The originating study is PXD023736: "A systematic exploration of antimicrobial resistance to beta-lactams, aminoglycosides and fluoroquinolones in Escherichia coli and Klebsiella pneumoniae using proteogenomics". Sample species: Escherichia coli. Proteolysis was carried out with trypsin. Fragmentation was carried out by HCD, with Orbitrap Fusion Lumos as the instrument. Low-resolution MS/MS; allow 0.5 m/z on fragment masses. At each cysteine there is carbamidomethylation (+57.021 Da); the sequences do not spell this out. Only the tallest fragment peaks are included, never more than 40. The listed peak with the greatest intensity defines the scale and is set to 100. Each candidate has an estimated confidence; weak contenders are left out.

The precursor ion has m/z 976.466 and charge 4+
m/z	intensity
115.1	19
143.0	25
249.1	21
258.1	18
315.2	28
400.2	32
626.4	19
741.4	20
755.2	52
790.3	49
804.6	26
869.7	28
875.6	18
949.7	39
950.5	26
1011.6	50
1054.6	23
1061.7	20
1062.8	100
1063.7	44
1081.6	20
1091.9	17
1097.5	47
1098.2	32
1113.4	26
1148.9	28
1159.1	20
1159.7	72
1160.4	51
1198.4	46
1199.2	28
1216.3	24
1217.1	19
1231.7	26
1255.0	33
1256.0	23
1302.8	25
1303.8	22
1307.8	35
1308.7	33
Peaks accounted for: 741.4 (y6), 869.7 (y7 +Q), 1081.6 (y9 +LV), 1307.8 (y11 +PE), 790.3 (y13++ +RD), 949.7 (y16++ +GFD), 1062.8 (y18++ +PE), 1113.4 (y19++ +T), 1148.9 (y20++ +A), 1198.4 (y21++ +V), 1011.6 (y26+++), 1097.5 (y28+++ +EE), 1159.7 (y29+++ +W), 1216.3 (y31+++ +GL), 143.0 (b2 +AA), 258.1 (b3 +D), 315.2 (b4 +G), 755.2 (b13++), 804.6 (b14++ +V), 626.4 (b17+++ +ATP), 115.1 (a2), 1308.7 (y11 iso1)
Top hit: AADGLWEEHRVEDVATPEGFDRDPELVQAFYNAR
Conf.: confident
Formula: C172H252N48O57
Calculated mass: 3901.8296 Da
Cleavages seen: 17 of 33
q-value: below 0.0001
Source protein: NAD-dependent protein deacylase (cobB, Q8X8E0)
Protein positions: 62-95
Precursor neutral mass: 3901.835 Da
Order not shown by the fragments: H9-D13, G19-D21, R22-D23, P24-E25, L26-V27, A29-R34